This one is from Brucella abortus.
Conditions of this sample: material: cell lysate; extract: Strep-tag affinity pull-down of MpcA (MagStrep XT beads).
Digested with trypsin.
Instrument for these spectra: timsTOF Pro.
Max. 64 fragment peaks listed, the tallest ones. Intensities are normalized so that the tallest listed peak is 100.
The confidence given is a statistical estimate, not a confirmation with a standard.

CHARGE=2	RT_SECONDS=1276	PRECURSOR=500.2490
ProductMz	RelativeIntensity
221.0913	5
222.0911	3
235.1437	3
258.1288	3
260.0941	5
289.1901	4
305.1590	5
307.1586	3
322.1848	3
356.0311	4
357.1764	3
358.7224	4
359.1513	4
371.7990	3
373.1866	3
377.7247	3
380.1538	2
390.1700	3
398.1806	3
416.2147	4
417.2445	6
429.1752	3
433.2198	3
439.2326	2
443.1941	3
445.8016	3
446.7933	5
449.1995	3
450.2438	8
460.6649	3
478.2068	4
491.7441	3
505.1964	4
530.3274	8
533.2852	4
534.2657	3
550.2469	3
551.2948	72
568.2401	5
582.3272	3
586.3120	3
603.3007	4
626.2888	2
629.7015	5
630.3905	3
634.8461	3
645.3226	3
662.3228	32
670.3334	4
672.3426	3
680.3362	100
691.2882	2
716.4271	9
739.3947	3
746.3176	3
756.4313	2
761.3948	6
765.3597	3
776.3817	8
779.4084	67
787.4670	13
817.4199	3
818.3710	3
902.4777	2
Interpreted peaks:
322.1848: y_2 +FR
450.2438: y_3 +Q
551.2948: y_4 +T
680.3362: y_5 +E
779.4084: y_6 +V
221.0913: b_2 +GY
449.1995: b_4 +VE
550.2469: b_5 +T
305.1590: y_2-NH3
433.2198: y_3-NH3
533.2852: y_4-H2O
534.2657: y_4-NH3
662.3228: y_5-H2O
761.3948: y_6-H2O
491.7441: precursor-NH3 2+
Candidates, best first:
#1 GYVETQFR [firm, 99%]
Elemental formula: C45H66N12O14
Calculated monoisotopic mass: 998.4821 Da
Share of listed intensity explained: 63%
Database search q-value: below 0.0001
Protein: Dihydrodipicolinate synthase family protein (BruAb2_0940, F8WJU9)
Observed mass: 998.483 Da
Order not shown by the fragments: G1-Y2, F7-R8